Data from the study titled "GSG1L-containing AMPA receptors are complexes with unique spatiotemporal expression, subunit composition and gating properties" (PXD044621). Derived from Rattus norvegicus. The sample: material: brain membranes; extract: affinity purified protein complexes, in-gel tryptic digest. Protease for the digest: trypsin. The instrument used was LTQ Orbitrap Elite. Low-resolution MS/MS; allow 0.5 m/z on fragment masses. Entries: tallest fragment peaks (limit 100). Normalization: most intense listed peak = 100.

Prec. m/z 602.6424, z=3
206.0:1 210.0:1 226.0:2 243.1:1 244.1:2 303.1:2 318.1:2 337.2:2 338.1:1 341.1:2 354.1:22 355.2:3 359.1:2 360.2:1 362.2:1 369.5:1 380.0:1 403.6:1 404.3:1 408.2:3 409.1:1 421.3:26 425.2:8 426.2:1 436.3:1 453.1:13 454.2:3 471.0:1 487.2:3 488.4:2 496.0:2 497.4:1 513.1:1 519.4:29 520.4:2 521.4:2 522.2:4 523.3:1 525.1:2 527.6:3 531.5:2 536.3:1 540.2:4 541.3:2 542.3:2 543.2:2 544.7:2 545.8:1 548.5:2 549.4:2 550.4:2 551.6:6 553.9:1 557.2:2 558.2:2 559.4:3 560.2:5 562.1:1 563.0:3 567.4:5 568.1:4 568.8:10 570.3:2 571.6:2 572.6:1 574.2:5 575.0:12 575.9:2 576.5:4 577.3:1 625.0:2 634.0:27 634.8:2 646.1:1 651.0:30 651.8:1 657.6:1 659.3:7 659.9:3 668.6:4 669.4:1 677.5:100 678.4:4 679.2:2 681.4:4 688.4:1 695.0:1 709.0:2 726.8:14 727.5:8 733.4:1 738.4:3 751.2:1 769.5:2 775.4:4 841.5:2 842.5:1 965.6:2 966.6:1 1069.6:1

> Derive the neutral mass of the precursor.
Applying (m/z − 1.00728) × 3 yields 1804.905 Da.

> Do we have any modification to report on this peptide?
Yep: cyclisation to pyroglutamate on the N-terminus.

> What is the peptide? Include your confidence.
[Gln->pyro-Glu]-QNQVSTQPVPQEPSRK
Confidence: 99%

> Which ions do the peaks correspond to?
677.5 = y_12 2+; 519.4 = y_9 2+; 634.0 = y_11 2+; 421.3 = y_7 2+; 354.1 = b_3; 726.8 = y_13 2+; 453.1 = b_4; 540.2 = b_5; 355.2 = b_3 iso1; 487.2 = y_4; 454.2 = b_4 iso1; 965.6 = b_9; 841.5 = y_7; 226.0 = b_2; 541.3 = b_5 iso1; 966.6 = b_9 iso1; 842.5 = y_7 iso1

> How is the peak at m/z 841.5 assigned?
m/z 841.5 is assigned as y_7, that is, the last 7 residues (PQEPSRK), charge 1+.

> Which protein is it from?
RCG53354 (rCG_53354, A6JMY4), residues 605 to 620 (other genes whose proteins hold it: 1).